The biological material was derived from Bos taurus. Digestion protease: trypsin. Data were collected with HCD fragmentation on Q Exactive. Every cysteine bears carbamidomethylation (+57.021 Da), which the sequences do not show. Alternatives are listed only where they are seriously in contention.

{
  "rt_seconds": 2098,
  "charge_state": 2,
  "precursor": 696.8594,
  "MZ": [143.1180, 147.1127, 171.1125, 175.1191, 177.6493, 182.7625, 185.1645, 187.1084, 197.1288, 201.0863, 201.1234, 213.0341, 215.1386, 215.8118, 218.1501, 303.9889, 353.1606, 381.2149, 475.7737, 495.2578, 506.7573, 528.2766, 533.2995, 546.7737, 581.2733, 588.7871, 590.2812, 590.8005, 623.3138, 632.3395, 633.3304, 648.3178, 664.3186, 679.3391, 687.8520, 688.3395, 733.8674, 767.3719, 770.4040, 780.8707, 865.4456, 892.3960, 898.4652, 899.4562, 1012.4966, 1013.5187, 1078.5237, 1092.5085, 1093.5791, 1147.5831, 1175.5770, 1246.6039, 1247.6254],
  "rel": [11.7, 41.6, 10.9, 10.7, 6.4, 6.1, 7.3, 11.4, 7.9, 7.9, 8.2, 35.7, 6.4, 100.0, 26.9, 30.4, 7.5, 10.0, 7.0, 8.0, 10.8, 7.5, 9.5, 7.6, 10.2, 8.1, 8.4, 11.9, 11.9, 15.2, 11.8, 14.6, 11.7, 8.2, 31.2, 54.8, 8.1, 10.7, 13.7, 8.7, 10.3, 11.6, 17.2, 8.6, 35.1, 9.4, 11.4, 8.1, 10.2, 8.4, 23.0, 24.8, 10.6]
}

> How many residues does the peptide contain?
Number of residues: 11.

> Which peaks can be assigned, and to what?
147.11: y1
201.12: y2-NH3
218.15: y2
381.21: y3
495.26: y4
506.76: b8^2
528.28: b4
623.31: y5
632.34: y10^2
687.85: precursor-H2O^2
688.34: precursor-NH3^2
770.40: b6
865.45: y7
898.47: b7
1012.50: b8
1147.58: a9
1175.58: b9
1246.60: b10

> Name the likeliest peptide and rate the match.
ERIEIEQNYAK (99%)

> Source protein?
Formin-binding protein 1-like (FNBP1L, A0A3Q1MAC0), residues 34 to 44.